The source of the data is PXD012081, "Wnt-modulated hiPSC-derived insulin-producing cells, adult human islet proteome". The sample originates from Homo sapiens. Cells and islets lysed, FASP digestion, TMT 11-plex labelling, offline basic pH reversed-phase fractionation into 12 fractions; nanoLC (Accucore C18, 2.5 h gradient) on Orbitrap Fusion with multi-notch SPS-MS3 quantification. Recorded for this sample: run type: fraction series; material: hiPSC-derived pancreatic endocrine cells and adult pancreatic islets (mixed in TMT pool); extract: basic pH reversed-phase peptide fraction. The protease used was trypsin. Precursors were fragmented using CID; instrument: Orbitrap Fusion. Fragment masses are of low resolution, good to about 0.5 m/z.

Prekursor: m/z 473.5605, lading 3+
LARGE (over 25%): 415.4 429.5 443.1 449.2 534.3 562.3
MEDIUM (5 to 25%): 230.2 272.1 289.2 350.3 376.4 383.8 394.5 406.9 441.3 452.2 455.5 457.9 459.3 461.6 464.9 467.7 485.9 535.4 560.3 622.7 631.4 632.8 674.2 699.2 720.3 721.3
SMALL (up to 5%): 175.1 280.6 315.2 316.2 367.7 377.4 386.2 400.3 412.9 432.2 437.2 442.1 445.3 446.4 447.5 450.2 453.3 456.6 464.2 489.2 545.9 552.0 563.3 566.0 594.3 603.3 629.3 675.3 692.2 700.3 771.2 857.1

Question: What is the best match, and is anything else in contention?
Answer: {"[TMT6plex]-VC[Carbamidomethyl]AC[Carbamidomethyl]HLC[Carbamidomethyl]GGR": "secure, 99%"}

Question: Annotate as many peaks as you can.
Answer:
- y1, 175.1
- y3, 289.2
- y4, 449.2
- y5, 562.3
- y6, 699.2
- y6 2+, 350.3
- y9 2+, 545.9
- b2, 489.2
- b3, 560.3
- b4, 720.3
- b5 2+, 429.5
- b6 2+, 485.9
- b8 2+, 594.3
- b9 2+, 622.7
- y3-NH3, 272.1
- prec-H2O 3+, 467.7
- y4 13C, 450.2
- y5 13C, 563.3
- y6 13C, 700.3
- b4 13C, 721.3

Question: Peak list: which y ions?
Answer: y1, y3, y4, y5, y6 and y9.